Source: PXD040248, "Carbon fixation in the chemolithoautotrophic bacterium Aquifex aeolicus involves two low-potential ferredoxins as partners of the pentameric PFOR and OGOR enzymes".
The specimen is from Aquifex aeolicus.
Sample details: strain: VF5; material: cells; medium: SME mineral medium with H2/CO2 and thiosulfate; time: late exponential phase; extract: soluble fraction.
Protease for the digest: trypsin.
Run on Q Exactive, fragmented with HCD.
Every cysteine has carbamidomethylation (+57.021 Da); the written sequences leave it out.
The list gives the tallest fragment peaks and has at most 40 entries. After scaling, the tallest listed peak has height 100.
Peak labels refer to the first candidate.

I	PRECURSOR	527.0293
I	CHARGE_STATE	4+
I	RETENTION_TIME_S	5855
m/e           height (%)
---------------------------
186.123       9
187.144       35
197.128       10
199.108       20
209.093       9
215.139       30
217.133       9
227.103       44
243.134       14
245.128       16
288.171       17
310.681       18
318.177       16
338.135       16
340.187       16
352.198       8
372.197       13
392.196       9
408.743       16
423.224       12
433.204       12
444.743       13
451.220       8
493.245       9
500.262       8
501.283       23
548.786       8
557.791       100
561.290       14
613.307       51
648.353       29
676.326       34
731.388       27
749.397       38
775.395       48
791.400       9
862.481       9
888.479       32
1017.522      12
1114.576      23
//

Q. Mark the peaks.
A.
mz,ion
186.123,int GK
187.144,int TI-CO
197.128,int TI-H2O
199.108,int EP-CO
209.093,int EP-H2O
215.139,int TI
217.133,int PF-CO
227.103,int EP
243.134,int IE
245.128,int PF
318.177,y3
340.187,int IEP
372.197,y10³⁺
392.196,int PFF
433.204,y4
444.743,y8²⁺
493.245,int PFFT
500.262,y9-H2O²⁺
501.283,b5
548.786,y10-H2O²⁺
557.791,y10²⁺
613.307,y11-H2O²⁺
648.353,b6
676.326,y6
731.388,b7-H2O
749.397,b7
775.395,y7
862.481,b8
888.479,y8
1017.522,y9
1114.576,y10

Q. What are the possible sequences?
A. AGKPFFTIEPEIVDKDGNK - confident, 99%

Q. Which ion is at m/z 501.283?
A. m/z 501.283 is assigned as b5, that is, the first 5 residues (AGKPF), charge 1+.

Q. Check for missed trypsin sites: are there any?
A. Cleavage did not occur after K15; the total is 1.